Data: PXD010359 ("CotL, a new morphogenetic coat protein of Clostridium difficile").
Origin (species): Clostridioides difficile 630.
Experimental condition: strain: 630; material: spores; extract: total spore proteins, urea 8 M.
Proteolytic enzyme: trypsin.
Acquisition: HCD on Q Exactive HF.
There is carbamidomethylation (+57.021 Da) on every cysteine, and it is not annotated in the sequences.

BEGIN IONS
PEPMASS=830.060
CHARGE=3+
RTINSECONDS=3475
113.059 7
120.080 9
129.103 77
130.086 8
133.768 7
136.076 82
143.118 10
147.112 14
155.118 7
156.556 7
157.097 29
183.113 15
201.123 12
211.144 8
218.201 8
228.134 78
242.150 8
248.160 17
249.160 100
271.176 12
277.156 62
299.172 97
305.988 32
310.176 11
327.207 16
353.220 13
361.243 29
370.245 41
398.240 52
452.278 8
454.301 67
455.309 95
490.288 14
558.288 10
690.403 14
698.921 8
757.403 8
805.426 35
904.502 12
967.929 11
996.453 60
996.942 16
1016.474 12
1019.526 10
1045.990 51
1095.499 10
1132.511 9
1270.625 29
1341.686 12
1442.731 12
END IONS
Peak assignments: 147.112 = y1; 248.160 = y2; 361.243 = y3; 490.288 = y4; 690.403 = y6; 805.426 = y7; 904.502 = y8; 1019.526 = y9; 1270.625 = y12; 1341.686 = y13; 1442.731 = y14; 967.929 = y18²⁺; 996.453 = y19²⁺; 1045.990 = y20²⁺; 1095.499 = y21²⁺; 157.097 = b2; 228.134 = b3; 299.172 = b4; 398.240 = b5; 130.086 = y1-NH3; 129.103 = a2; 271.176 = a4; 370.245 = a5; 183.113 = int. TV-H2O; 201.123 = int. TV; 242.150 = int. VAA
Possible peptides:
1. GVAAVVGCSNMTAGGHDVN[+0.9840]TVELTK - probable
Modified residues: deamidation on N19; Molecular formula: C102H170N30O38S2; Intensity explained: 55%; Cleavages seen: 17 of 24; Source protein: Carbon monoxide dehydrogenase (cooS, Q18CR1); Precursor neutral mass: 2487.158 Da; Order not fixed by the main ion series: G1-V2, C8-M11, G14-H16, T20-V21